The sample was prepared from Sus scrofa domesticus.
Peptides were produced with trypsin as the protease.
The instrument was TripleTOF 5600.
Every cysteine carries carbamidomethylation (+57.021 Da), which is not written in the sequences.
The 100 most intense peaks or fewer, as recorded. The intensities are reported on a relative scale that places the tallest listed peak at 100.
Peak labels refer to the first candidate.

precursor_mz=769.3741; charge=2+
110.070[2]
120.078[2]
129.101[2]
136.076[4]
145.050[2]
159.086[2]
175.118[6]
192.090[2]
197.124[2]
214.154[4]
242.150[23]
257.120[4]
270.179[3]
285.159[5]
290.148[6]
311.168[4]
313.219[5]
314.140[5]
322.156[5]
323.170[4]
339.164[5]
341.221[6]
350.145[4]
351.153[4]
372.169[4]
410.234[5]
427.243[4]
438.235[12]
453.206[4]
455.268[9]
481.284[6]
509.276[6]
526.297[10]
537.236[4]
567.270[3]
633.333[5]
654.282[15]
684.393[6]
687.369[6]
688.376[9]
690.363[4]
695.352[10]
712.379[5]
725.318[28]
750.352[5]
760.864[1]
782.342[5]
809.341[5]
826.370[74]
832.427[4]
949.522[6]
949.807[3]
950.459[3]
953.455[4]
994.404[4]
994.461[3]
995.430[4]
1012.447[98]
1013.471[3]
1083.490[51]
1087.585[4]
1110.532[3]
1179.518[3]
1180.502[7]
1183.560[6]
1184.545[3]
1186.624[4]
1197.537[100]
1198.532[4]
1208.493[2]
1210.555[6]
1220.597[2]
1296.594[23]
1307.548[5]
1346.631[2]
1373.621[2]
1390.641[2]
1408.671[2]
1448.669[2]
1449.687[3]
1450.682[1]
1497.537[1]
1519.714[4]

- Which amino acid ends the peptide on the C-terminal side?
  Arginine (R)

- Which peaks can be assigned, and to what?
  136.076 Imm-Y, 175.118 y1, 214.154 a3, 242.150 b3, 270.179 int GIV, 290.148 y2, 341.221 b4, 372.169 int NAW, 438.235 b5-NH3, 453.206 y3, 455.268 b5, 509.276 b6-NH3, 526.297 b6, 654.282 y5, 695.352 b7-NH3, 712.379 b7, 725.318 y6, 760.864 prec-NH3^2, 809.341 y7-NH3, 826.370 y7, 995.430 y8-NH3, 1012.447 y8, 1083.490 y9, 1179.518 y10-H2O, 1180.502 y10-NH3, 1197.537 y10, 1198.532 y10 M+1, 1296.594 y11, 1448.669 y13-H2O, 1449.687 y13-NH3, 1450.682 y13-NH3 M+1

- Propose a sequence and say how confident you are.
  AGIVNAWTASNYDR
P(correct): 0.99

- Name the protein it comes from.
  Lactadherin (MFGE8, P79385), residues 132 to 145 (shared; other genes: 6).

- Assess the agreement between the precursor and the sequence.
  Referenced to the computed m/z of 769.3733, the error is +1.0 ppm.